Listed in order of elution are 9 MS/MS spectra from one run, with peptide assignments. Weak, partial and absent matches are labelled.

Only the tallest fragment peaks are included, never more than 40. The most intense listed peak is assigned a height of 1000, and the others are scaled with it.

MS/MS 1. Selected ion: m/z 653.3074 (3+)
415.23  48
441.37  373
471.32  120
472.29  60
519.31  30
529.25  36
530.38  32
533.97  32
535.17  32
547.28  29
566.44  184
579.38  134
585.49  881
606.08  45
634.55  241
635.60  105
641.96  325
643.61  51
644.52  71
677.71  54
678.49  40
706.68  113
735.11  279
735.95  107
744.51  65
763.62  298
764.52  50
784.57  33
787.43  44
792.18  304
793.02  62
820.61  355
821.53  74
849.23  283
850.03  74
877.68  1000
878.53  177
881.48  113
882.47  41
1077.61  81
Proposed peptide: none found

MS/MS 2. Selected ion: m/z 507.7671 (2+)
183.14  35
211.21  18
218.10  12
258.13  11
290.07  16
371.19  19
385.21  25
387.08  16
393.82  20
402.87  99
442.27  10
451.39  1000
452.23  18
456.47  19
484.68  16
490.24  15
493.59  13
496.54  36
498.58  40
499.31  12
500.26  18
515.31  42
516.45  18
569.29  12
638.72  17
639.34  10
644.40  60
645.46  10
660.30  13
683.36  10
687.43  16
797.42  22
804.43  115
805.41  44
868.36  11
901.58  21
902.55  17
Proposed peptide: LPC[Carbamidomethyl]EPTVAK
ID confidence: fairly confident, 95%
Theoretical neutral mass: 1013.5216 Da; Cleavages seen: 5 of 8; Source protein: RNA helicase (Tb04.2H8.840, Q583X9)
What each peak is:
- a2, 183.14
- y7-H2O 2+, 393.82
- y7 2+, 402.87
- y8 2+, 451.39
- y5, 515.31
- y5 13C, 516.45
- y6, 644.40
- y6 13C, 645.46
- b7, 797.42
- y7, 804.43
- y7 13C, 805.41
- y8, 901.58

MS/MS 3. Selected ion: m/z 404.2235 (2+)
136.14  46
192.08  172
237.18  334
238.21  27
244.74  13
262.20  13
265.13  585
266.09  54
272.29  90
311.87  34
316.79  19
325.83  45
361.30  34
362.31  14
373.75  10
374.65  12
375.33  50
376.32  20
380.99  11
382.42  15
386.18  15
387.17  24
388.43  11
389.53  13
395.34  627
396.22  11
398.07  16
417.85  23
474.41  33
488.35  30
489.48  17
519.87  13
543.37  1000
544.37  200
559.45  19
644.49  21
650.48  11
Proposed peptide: unassigned

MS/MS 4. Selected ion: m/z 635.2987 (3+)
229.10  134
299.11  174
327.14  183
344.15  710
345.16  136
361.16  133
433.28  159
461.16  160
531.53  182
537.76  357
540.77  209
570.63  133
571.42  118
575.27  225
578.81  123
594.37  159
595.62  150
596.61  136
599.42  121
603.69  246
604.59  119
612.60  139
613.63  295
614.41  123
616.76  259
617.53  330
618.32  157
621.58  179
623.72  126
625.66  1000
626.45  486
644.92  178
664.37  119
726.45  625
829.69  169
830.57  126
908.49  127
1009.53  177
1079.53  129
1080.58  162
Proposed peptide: none found

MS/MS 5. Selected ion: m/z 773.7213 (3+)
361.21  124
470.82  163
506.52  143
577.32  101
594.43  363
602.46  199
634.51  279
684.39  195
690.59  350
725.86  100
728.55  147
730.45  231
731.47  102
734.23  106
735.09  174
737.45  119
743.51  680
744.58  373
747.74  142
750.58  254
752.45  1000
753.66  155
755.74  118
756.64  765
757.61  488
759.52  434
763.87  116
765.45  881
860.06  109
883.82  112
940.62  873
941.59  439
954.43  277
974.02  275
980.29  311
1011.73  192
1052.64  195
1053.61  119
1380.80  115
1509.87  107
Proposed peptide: ELGRPDSAEALQALFTERC[Carbamidomethyl]R
ID confidence: tentative, 50%
Alternative assignments: ENFYGGNGIVGAQAPLGAGLAWR with an M+1 precursor - doubtful, 20%
The evidence is split between these peptides.
What each peak is for the first candidate:
- y5 2+, 361.21
- b12 2+, 634.51
- b7-H2O, 737.45
- y12 2+, 747.74
- y15 2+, 883.82
- y8, 1052.64
- y8 13C, 1053.61

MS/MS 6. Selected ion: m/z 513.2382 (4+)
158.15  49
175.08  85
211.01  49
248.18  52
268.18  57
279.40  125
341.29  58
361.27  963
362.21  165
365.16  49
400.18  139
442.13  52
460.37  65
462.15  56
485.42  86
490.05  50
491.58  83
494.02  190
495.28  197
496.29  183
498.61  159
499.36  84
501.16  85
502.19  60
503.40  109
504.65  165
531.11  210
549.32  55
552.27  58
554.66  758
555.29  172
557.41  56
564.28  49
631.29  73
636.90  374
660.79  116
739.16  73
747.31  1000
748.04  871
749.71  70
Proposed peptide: no peptide assigned

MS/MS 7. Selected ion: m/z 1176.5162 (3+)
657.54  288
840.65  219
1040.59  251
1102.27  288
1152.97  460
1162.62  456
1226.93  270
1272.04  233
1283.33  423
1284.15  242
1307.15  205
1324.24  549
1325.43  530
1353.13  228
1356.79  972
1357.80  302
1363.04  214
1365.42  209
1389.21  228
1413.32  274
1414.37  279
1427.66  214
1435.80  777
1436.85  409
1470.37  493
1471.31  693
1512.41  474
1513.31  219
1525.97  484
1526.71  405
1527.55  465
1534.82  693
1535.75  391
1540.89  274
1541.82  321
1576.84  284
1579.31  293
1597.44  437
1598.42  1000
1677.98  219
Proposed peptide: no reliable match

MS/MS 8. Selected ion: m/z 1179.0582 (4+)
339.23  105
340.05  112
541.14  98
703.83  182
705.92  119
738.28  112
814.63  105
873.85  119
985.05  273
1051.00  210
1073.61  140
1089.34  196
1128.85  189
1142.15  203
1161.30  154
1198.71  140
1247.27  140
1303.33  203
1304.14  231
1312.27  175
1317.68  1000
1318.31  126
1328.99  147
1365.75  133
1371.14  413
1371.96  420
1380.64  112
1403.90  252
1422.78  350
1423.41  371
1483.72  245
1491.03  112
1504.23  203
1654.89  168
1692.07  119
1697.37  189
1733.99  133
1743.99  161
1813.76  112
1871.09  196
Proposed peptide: not identified

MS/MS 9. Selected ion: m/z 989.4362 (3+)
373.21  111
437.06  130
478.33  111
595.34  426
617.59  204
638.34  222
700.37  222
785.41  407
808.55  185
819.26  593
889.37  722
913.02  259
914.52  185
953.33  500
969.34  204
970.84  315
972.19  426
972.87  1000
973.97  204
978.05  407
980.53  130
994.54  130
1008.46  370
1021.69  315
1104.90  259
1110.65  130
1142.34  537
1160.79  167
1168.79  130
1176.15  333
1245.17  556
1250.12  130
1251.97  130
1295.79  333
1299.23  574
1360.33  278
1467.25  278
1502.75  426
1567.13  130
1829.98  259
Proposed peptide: no reliable match

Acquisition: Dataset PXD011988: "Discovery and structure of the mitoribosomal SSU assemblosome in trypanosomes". This one is from Trypanosoma brucei brucei TREU927. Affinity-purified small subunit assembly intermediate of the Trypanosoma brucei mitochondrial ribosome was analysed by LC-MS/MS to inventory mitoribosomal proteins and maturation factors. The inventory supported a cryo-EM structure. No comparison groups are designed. Experimental condition: strain: TREU927; material: affinity-purified mitoribosomal small subunit assembly intermediate. Digestion: trypsin. The mass spectrometer used for acquisition was LTQ Orbitrap Elite. Fragments were measured at unit resolution, so match them within 0.5 m/z.